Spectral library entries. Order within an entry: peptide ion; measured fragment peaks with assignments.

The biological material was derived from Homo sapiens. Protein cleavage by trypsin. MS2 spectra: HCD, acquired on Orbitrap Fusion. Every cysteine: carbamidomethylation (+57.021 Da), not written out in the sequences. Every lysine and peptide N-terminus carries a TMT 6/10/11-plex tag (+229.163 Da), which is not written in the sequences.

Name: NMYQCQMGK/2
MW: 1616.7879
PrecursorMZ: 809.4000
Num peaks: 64
120.080 2
136.075 6 imm(Y)
156.123 2
173.149 7
175.118 3
175.155 7
186.152 5
188.159 11
226.258 12
226.290 6
229.165 5
230.169 100 intact tag
247.194 2
248.180 10
273.210 4
289.094 6 QC internal
292.130 2 YQ internal
313.242 3
316.218 12 a1
343.208 2
344.212 48 b1
345.201 6
376.274 20 y1
420.128 2
433.296 27 y2
447.258 20 a2
475.253 35 b2
564.336 23 y3
610.322 11 a3
638.316 26 b3
655.335 5
675.360 5 y4-17
683.933 3
692.394 9 y4
738.372 10 a4
766.370 20 b4
800.886 13 precursor-17(2+)
835.390 6 y5-17
852.425 19 y5
853.414 6
898.409 9 a5
899.391 2
926.403 11 b5
943.421 6
962.440 3
963.452 9 y6-17
964.437 4
980.481 15 y6
1026.466 7 a6
1054.459 14 b6
1143.540 15 y7
1157.493 2
1167.494 3 b7-18
1185.493 7 b7
1242.523 4 b8
1260.517 5
1274.574 9 y8
1284.527 2
1372.579 2
1388.605 7
1442.656 5
1443.646 8
1459.673 14
1460.667 36
Posterior probability: 99%

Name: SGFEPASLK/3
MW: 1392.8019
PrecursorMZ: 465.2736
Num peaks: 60
120.080 19 imm(F)
136.075 3
141.102 20 PA-28 internal
152.353 1
169.096 15 PA internal
173.128 10 SL-28 internal
173.147 3
175.118 2
176.160 3
183.112 3 SL-18 internal
185.537 1
185.720 1
188.158 2
199.108 2 EP-28 internal
201.123 2 SL internal
226.270 7
227.103 2 EP internal
228.134 2
230.169 28 intact tag
238.117 5 PAS-18 internal
242.108 1
248.180 4
256.129 6 PAS internal
289.208 2 a1
313.246 1
317.202 7 b1
339.707 2
346.230 2 a2
362.712 2
363.736 3 y5-18(2+)
372.745 2 y5(2+)
374.222 33 b2
375.277 2
376.274 74 y1
469.304 2
477.322 5
489.274 1
489.358 28 y2
493.296 32 a3
520.298 3
521.290 60 b3
558.382 4 y3-18
575.376 2
576.389 58 y3
586.371 2
587.379 2
622.337 31 a4
629.415 7 y4-18
632.323 2 b4-18
644.392 2
647.427 23 y4
649.327 3
650.332 100 b4
726.468 2 y5-18
744.468 8
745.487 3
747.376 2
790.424 4 a6
818.425 3 b6
887.435 4 b7-18
Posterior probability: 99%